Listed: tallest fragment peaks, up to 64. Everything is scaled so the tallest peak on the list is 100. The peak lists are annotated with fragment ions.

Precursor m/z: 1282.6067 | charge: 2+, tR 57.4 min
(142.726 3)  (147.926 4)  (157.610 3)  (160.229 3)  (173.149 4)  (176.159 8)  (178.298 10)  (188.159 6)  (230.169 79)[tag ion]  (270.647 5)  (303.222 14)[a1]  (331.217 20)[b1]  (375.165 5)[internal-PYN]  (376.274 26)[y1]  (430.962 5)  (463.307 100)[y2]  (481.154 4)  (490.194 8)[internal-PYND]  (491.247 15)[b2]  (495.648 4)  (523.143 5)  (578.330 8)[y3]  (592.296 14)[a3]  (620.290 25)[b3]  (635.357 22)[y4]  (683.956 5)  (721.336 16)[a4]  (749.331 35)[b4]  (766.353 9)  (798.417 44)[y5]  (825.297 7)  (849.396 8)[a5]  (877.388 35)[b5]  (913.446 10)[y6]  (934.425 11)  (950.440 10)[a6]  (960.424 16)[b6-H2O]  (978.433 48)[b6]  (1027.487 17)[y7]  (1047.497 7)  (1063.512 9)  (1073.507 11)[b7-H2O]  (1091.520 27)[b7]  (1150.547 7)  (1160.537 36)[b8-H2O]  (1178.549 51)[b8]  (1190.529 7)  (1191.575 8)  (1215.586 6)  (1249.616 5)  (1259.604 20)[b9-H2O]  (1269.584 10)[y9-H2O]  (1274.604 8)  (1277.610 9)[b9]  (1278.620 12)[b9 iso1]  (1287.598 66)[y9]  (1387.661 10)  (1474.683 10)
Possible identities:
#1 (tmt)-TC(cam)EEQTLSVPYNDYGDSK(tmt) - 0.90
Mods: a TMT 6/10/11-plex tag on the N-terminus, carbamidomethylation on C2 and a TMT 6/10/11-plex tag on K18; Elemental formula: C104[13C]8H172N24[15N]2O40S; Error: -6.5 ppm; Organism: Mus musculus; Neutral mass: 2563.199 Da

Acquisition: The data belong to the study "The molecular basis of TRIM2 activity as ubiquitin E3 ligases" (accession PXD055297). The study's record names Homo sapiens and Mus musculus. Sample conditions: method: TMT isobaric labelling, high pH reversed-phase fractionation, nanoLC-MS/MS DDA; fraction: fraction 7. Proteins were digested with trypsin. The experiment used HCD for fragmentation.